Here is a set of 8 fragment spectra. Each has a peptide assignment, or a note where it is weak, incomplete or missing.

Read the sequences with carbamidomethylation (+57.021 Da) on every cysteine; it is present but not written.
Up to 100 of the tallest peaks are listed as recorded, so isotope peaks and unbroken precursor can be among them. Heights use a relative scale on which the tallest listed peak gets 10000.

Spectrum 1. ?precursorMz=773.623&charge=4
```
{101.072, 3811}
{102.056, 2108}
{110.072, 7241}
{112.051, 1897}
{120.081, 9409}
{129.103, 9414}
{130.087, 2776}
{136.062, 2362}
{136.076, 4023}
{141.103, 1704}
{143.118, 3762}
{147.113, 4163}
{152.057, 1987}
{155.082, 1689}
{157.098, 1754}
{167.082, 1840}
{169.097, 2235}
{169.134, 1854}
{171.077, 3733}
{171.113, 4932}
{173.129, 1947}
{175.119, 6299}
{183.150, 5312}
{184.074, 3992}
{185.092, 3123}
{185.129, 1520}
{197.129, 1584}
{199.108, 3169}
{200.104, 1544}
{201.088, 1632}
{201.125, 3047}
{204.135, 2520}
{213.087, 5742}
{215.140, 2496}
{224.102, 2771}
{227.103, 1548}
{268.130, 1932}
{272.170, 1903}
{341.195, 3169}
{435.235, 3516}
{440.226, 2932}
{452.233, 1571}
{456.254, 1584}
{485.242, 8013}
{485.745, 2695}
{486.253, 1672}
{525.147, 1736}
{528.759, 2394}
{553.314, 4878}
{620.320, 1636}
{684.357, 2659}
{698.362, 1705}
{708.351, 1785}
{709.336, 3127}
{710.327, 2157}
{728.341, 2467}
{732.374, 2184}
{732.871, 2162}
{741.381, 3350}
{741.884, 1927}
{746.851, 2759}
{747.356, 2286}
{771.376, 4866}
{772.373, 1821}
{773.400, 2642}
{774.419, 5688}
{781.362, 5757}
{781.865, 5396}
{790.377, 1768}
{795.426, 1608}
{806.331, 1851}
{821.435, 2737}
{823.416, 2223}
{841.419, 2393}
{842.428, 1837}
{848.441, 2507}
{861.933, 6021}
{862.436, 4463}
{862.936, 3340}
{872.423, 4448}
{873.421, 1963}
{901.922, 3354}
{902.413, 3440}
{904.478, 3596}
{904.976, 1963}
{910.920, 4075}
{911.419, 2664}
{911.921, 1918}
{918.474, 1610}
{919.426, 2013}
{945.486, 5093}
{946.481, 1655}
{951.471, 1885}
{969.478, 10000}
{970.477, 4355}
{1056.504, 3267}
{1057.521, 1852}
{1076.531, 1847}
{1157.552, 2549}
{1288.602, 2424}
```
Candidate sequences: unknown

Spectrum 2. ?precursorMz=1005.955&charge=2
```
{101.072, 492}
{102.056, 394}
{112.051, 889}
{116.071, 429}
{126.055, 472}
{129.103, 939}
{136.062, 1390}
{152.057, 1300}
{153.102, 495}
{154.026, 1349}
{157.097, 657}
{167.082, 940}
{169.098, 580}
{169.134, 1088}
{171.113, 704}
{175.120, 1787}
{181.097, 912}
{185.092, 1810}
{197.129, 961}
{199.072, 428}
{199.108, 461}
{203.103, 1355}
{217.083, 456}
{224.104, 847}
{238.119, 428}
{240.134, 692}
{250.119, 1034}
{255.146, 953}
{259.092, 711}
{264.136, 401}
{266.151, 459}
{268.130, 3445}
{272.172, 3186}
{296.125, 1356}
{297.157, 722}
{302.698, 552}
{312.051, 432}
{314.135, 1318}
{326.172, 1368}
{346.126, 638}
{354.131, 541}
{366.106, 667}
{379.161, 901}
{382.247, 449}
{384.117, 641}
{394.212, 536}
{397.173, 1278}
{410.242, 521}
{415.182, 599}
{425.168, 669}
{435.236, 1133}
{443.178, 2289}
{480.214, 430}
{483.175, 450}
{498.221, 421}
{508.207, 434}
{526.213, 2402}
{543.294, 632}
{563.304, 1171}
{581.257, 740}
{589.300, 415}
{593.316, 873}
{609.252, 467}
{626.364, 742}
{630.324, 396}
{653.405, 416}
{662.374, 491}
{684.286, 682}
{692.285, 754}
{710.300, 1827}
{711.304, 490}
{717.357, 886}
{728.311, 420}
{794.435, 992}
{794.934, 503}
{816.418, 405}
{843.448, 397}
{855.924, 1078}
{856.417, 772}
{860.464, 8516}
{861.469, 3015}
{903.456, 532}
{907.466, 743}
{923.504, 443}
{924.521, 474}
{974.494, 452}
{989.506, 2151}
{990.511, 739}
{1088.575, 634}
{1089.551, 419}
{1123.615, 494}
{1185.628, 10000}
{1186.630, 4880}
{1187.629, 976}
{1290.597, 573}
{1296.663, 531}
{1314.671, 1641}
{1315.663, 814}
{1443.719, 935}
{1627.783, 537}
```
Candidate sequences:
#1 TTT(+79.97)PSEEPVEPTVQYPR | confident
Identified fragments: 101.072 [imm(Q)] | 102.056 [imm(E)] | 169.134 [internal PV-CO] | 171.113 [internal PT-CO] | 175.120 [y1] | 181.097 [internal PT-H2O] | 185.092 [b2-H2O] | 197.129 [internal PV] | 199.072 [internal SE-H2O] | 199.108 [internal PT] | 203.103 [b2] | 217.083 [internal SE] | 255.146 [y2-NH3] | 259.092 [internal EE] | 272.172 [y2] | 296.125 [internal PSE-H2O] | 314.135 [internal PSE] | 326.172 [internal EPV] | 346.126 [internal SEE] | 366.106 [b3-H2O] | 384.117 [b3] | 435.236 [y3] | 443.178 [internal PSEE] | 589.300 [internal PTVQY] | 593.316 [y10++] | 728.311 [b7-H3PO4] | 855.924 [y15-H3PO4++] | 856.417 [y15-H3PO4++ isotope] | 860.464 [y7] | 861.469 [y7 isotope] | 989.506 [y8] | 990.511 [y8 isotope] | 1088.575 [y9] | 1185.628 [y10] | 1186.630 [y10 isotope] | 1187.629 [y10 2nd isotope] | 1296.663 [y11-H2O] | 1314.671 [y11] | 1315.663 [y11 isotope] | 1443.719 [y12]

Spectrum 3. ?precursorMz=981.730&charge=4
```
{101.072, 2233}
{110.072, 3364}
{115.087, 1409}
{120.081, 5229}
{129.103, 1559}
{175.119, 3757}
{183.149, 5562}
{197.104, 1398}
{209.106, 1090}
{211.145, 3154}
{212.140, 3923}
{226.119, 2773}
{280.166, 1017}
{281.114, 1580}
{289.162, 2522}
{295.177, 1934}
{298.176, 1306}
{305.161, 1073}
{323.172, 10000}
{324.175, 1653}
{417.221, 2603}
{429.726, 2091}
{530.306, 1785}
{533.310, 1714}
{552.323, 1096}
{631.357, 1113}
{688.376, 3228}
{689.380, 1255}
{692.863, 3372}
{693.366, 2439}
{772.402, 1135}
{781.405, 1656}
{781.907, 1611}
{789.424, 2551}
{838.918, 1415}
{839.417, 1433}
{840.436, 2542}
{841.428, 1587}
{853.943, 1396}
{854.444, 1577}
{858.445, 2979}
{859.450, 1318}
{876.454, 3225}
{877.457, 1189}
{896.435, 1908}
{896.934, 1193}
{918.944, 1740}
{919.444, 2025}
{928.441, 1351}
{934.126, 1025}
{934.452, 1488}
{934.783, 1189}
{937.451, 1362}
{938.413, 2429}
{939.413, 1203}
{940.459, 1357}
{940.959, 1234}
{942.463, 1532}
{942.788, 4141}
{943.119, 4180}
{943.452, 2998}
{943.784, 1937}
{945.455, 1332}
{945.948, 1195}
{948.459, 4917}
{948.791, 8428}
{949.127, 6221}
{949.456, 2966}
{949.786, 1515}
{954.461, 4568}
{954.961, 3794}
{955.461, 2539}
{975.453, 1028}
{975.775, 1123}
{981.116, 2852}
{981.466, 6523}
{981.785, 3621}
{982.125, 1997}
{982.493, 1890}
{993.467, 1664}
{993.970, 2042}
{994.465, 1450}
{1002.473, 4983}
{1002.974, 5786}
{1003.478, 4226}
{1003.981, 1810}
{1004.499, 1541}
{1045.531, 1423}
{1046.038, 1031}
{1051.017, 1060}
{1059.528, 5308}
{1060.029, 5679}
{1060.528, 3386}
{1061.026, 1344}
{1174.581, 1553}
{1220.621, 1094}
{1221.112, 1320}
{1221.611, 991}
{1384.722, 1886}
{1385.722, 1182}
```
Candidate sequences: no reliable match

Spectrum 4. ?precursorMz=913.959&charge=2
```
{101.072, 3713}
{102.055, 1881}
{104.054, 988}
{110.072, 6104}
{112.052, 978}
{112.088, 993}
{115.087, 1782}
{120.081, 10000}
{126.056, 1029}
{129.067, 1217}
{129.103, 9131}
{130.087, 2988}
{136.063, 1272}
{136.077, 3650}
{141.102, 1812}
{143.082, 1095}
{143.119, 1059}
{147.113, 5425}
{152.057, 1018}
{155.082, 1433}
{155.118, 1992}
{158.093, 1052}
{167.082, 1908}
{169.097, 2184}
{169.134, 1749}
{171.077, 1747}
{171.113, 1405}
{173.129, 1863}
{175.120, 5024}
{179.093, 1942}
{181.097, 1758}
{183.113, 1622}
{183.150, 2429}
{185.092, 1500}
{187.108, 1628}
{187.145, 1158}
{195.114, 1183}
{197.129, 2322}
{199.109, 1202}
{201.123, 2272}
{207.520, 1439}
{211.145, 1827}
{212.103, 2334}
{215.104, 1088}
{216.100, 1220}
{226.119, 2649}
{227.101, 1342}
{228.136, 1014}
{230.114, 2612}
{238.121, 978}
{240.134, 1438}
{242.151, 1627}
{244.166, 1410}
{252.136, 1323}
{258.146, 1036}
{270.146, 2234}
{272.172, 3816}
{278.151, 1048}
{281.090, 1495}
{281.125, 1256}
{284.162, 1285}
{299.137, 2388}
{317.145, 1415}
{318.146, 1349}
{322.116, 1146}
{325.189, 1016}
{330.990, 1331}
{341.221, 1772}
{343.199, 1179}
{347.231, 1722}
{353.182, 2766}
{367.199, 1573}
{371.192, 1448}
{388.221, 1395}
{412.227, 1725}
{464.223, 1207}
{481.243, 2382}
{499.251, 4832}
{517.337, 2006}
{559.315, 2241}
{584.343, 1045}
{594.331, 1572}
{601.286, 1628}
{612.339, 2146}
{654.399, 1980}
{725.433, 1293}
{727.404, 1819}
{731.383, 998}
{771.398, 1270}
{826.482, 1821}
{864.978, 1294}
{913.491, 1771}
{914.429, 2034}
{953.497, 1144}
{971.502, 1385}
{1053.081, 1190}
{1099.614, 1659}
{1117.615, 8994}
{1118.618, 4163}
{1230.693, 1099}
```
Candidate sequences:
#1 S(+79.97)ISTQLPGHTAHGLSLK | tentative
#2 SIS(+79.97)TQLPGHTAHGLSLK | doubtful
#3 SIST(+79.97)QLPGHTAHGLSLK | doubtful
Identified fragments, assuming the first: 101.072 [imm(Q)] | 110.072 [imm(H)] | 129.103 [y1-H2O] | 130.087 [y1-NH3] | 147.113 [y1] | 183.113 [b2-H3PO4] | 240.134 [internal GLS-H2O] | 258.146 [internal GLS] | 270.146 [b3-H3PO4] | 281.090 [b2] | 299.137 [internal STQ-H2O] | 317.145 [internal STQ] | 325.189 [internal TQL-H2O] | 343.199 [internal TQL] | 347.231 [y3] | 371.192 [b4-H3PO4] | 464.223 [internal PGHTA] | 499.251 [b5-H3PO4] | 517.337 [y5] | 559.315 [y11++] | 601.286 [internal PGHTAH] | 612.339 [b6-H3PO4] | 654.399 [y6] | 725.433 [y7] | 826.482 [y8] | 864.978 [precursor-H3PO4++] | 1099.614 [y11-H2O] | 1117.615 [y11] | 1118.618 [y11 isotope] | 1230.693 [y12]

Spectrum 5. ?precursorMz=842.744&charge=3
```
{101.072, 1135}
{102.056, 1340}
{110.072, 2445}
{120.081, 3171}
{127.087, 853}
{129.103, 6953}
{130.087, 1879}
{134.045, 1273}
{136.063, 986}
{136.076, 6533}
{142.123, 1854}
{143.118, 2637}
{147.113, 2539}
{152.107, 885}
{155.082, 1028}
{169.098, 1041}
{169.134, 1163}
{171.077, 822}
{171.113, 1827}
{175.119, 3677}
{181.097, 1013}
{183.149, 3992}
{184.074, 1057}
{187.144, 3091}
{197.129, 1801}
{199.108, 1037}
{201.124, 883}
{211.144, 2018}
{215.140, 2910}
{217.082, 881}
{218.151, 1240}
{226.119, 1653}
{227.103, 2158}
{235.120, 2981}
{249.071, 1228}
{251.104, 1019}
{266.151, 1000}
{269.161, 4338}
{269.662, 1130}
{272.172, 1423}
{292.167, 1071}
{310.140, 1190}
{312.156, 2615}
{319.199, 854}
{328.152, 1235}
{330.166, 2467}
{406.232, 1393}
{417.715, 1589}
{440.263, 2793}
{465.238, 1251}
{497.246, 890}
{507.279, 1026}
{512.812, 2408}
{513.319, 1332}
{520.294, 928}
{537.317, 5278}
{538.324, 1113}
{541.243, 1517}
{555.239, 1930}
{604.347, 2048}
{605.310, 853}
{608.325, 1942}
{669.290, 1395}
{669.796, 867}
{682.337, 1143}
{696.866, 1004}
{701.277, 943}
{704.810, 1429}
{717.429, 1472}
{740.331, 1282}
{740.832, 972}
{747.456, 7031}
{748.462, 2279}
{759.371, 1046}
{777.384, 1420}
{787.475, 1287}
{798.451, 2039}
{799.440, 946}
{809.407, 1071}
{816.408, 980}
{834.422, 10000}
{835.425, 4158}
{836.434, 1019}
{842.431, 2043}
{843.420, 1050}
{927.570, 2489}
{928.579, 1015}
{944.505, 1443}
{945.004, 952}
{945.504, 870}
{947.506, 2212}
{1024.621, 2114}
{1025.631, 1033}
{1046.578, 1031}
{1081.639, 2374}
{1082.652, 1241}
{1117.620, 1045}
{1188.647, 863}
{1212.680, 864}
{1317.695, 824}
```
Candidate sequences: not identified

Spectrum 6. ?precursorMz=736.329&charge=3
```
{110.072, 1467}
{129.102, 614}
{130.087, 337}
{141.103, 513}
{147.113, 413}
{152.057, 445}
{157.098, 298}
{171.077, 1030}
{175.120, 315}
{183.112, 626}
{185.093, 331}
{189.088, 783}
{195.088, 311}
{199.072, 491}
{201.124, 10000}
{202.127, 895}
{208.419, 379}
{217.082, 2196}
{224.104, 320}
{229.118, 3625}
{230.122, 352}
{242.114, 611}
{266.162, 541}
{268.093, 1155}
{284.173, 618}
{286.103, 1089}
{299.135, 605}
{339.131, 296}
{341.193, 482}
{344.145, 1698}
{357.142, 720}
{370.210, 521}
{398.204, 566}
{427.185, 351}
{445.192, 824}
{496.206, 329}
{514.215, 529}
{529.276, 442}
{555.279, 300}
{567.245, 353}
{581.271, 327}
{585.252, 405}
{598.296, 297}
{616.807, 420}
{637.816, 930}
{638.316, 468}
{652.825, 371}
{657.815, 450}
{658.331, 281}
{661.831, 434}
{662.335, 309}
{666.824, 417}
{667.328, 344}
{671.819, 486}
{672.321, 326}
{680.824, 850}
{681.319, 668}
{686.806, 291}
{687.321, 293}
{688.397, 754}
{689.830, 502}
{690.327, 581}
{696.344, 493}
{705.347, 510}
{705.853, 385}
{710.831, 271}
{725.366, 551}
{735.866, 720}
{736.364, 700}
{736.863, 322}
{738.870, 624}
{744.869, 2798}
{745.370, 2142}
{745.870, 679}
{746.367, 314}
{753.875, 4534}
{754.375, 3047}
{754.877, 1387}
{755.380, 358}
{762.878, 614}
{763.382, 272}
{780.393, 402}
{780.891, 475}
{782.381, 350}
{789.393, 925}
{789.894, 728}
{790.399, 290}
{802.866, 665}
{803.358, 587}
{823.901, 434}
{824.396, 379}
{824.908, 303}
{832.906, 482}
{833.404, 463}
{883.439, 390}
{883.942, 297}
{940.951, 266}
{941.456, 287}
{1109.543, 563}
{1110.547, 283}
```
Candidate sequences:
#1 DLDTSAPSGGVGGGRPSS(+79.97)STGHK | leaning
#2 DLDTSAPSGGVGGGRPS(+79.97)SSTGHK | doubtful
#3 DLDTSAPSGGVGGGRPSSS(+79.97)TGHK | doubtful
Identified fragments, assuming the first: 110.072 [imm(H)] | 129.102 [y1-H2O] | 130.087 [y1-NH3] | 147.113 [y1] | 157.098 [internal GV] | 171.077 [internal TS-H2O] | 185.093 [internal PS] | 189.088 [internal TS] | 195.088 [internal GH] | 199.072 [internal DT-H2O] | 201.124 [a2] | 202.127 [a2 isotope] | 217.082 [internal DT] | 224.104 [internal PSG-H2O] | 229.118 [b2] | 230.122 [b2 isotope] | 242.114 [internal PSG] | 266.162 [y2-H2O] | 284.173 [y2] | 299.135 [internal PSGG] | 341.193 [y3] | 344.145 [b3] | 398.204 [internal PSGGV] | 427.185 [b4-H2O] | 445.192 [b4] | 514.215 [b5-H2O] | 529.276 [y5] | 555.279 [y12-H3PO4++] | 567.245 [y11-NH3++] | 585.252 [b6-H2O] | 598.296 [y6-H3PO4] | 661.831 [y15-H3PO4++] | 662.335 [y15-H3PO4++ isotope] | 705.347 [y16-H3PO4++] | 705.853 [y16-H3PO4++ isotope] | 710.831 [y15++] | 753.875 [y17-H3PO4++] | 754.375 [y17-H3PO4++ isotope] | 754.877 [y17-H3PO4++ 2nd isotope] | 755.380 [y17-H3PO4++ 3rd isotope] | 782.381 [y8-H3PO4] | 789.393 [y18-H3PO4++] | 789.894 [y18-H3PO4++ isotope] | 790.399 [y18-H3PO4++ 2nd isotope] | 802.866 [y17++] | 803.358 [y17++ isotope] | 832.906 [y19-H3PO4++] | 833.404 [y19-H3PO4++ isotope] | 883.439 [y20-H3PO4++] | 883.942 [y20-H3PO4++ isotope] | 940.951 [y21-H3PO4++] | 941.456 [y21-H3PO4++ isotope] | 1109.543 [y12-H3PO4] | 1110.547 [y12-H3PO4 isotope]

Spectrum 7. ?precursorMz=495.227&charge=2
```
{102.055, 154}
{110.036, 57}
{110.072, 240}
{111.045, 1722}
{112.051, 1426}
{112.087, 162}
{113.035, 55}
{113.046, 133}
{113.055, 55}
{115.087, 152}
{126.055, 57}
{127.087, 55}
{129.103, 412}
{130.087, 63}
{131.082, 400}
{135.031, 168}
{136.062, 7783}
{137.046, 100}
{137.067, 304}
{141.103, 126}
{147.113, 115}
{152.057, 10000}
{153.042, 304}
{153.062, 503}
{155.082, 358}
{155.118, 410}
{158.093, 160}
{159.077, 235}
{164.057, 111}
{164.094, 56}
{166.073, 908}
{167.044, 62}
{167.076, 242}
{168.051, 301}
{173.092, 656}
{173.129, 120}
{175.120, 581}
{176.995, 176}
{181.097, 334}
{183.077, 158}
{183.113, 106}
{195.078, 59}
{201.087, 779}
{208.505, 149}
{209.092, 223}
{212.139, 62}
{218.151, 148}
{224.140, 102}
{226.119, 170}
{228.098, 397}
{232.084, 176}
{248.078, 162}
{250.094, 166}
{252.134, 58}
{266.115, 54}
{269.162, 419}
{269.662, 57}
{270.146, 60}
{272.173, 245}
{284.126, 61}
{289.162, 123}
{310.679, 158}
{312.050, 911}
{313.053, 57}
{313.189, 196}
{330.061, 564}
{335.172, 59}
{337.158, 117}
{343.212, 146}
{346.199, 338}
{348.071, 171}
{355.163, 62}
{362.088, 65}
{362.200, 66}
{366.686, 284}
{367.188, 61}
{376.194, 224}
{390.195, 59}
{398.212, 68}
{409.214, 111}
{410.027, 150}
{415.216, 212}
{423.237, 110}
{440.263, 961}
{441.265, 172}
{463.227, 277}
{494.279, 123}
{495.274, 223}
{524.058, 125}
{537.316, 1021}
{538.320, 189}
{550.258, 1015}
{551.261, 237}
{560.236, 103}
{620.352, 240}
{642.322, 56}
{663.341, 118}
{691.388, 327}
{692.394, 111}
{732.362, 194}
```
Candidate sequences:
#1 AEAT(+79.97)PPPAR | confident
Identified fragments: 102.055 [imm(E)] | 112.087 [imm(R-NH3)] | 158.093 [y1-NH3] | 173.092 [a2] | 175.120 [y1] | 183.077 [b2-H2O] | 201.087 [b2] | 269.162 [y5++] | 269.662 [y5++ isotope] | 310.679 [y6-H3PO4++] | 343.212 [y3] | 346.199 [y7-H3PO4++] | 355.163 [b4-H3PO4] | 423.237 [y4-NH3] | 440.263 [y4] | 441.265 [y4 isotope] | 537.316 [y5] | 538.320 [y5 isotope] | 620.352 [y6-H3PO4] | 691.388 [y7-H3PO4] | 692.394 [y7-H3PO4 isotope]

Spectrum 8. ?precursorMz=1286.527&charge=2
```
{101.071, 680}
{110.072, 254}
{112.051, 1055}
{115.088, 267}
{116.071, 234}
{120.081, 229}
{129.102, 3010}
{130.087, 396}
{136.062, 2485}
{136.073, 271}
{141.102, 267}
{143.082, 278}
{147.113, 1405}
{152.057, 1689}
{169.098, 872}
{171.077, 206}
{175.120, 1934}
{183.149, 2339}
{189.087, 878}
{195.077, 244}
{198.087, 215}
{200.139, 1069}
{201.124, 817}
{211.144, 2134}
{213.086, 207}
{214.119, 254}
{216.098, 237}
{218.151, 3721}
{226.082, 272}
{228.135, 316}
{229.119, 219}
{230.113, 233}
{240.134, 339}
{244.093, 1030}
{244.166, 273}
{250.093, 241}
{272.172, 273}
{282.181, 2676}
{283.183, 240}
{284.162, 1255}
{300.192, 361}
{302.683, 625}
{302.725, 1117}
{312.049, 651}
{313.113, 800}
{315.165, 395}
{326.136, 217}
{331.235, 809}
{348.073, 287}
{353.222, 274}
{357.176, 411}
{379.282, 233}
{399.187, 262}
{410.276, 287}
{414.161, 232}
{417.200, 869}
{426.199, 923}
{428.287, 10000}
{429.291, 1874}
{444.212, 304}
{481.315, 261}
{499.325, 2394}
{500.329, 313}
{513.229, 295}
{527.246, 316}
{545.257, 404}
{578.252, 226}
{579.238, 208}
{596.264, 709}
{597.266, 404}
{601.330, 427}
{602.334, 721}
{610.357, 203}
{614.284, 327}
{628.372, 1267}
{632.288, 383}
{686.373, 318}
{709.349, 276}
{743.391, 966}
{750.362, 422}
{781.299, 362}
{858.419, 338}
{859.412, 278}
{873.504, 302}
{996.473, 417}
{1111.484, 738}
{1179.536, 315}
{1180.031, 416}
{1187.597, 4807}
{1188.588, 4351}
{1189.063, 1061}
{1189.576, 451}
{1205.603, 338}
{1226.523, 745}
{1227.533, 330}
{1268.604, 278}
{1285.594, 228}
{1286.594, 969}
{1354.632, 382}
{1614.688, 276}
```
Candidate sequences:
#1 TSIDQSINYKDDS(+79.97)S(+79.97)DDEAPLAK | leaning
#2 TSIDQSINY(+79.97)KDDS(+79.97)SDDEAPLAK | doubtful
#3 TSIDQSINY(+79.97)KDDSS(+79.97)DDEAPLAK | doubtful
Identified fragments, assuming the first: 101.071 [imm(Q)] | 129.102 [y1-H2O] | 130.087 [y1-NH3] | 136.073 [imm(Y)] | 147.113 [y1] | 171.077 [b2-H2O] | 189.087 [b2] | 200.139 [y2-H2O] | 201.124 [y2-NH3] | 218.151 [y2] | 282.181 [internal APL] | 283.183 [internal APL isotope] | 284.162 [b3-H2O] | 315.165 [internal SIN] | 331.235 [y3] | 353.222 [internal APLA] | 357.176 [internal IDQ] | 399.187 [b4-H2O] | 410.276 [y4-H2O] | 417.200 [b4] | 428.287 [y4] | 429.291 [y4 isotope] | 444.212 [internal SIDQ] | 499.325 [y5] | 500.329 [y5 isotope] | 527.246 [b5-H2O] | 545.257 [b5] | 610.357 [y6-H2O] | 614.284 [b6-H2O] | 628.372 [y6] | 632.288 [b6] | 743.391 [y7] | 858.419 [y8] | 859.412 [y8 isotope]

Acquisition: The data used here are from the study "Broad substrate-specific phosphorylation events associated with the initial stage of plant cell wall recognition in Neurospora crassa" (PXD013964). Species: Neurospora crassa. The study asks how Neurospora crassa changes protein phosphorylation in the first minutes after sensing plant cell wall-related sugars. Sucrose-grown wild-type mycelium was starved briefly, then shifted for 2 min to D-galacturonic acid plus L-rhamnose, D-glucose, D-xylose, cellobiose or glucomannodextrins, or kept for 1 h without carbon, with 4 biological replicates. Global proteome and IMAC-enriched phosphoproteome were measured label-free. Source instrument: Q Exactive.